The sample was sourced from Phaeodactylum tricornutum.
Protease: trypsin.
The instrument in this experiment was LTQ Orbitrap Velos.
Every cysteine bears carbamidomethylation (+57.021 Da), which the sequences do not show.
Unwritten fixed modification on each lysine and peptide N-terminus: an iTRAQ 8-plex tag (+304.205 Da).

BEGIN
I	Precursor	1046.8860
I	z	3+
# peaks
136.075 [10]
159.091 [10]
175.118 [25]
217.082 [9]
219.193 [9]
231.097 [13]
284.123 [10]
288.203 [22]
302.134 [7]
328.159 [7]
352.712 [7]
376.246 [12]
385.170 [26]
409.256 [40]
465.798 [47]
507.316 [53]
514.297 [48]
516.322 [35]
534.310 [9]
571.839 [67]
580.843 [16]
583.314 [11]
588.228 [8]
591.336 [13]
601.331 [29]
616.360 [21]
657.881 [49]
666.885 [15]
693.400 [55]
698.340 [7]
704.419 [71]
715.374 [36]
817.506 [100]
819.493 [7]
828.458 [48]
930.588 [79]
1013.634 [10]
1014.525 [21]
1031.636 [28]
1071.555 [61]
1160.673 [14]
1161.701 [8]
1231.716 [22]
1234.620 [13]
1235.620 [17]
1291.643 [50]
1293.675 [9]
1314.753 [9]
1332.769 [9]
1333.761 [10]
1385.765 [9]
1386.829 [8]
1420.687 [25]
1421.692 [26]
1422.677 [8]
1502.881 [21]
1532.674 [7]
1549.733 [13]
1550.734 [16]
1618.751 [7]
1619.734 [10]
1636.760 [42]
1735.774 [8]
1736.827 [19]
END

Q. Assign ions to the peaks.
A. 175.118 -> y1 +R, 288.203 -> y2 +L, 514.297 -> y4 +PE, 601.331 -> y5 +S, 715.374 -> y6 +N, 828.458 -> y7 +L, 1014.525 -> y8 +W, 1071.555 -> y9 +G, 1234.620 -> y10 +Y, 1291.643 -> y11 +G, 1420.687 -> y12 +E, 1549.733 -> y13 +E, 1636.760 -> y14 +S, 376.246 -> b1 +A, 534.310 -> b3 +SA, 591.336 -> b4 +G, 704.419 -> b5 +L, 817.506 -> b6 +I, 930.588 -> b7 +I, 1031.636 -> b8 +T, 1160.673 -> b9 +E, 1231.716 -> b10 +A, 1332.769 -> b11 +T, 1502.881 -> b13 +AV, 583.314 -> y5-H2O, 698.340 -> y6-NH3, 1532.674 -> y13-NH3, 1618.751 -> y14-H2O, 1619.734 -> y14-NH3, 1013.634 -> b8-H2O, 1314.753 -> b11-H2O, 217.082 -> SE internal, 231.097 -> TE internal, 284.123 -> TEA-H2O internal, 302.134 -> TEA internal, 136.075 -> imm. Y, 159.091 -> imm. W, 1235.620 -> y10 M+1, 1333.761 -> b11 M+1, 1421.692 -> y12 M+1, 1550.734 -> y13 M+1

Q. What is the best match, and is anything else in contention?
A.
1. ASAGLIITEATAVSEEGYGWLNSPELR	0.99

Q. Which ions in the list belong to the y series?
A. y1, y2, y4, y5, y6, y7, y8, y9, y10, y11, y12, y13 and y14.

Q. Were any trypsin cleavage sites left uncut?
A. Count: 0.

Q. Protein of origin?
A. NADH:flavin oxidoreductase/NADH oxidase N-terminal domain-containing protein (PHATRDRAFT_50914, B7FZJ4), residues 57 to 83 (other genes whose proteins hold it: 1).

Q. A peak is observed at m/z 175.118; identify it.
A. The ion y1 gives the peak at m/z 175.118; it corresponds to the last residue (R), charge 1+.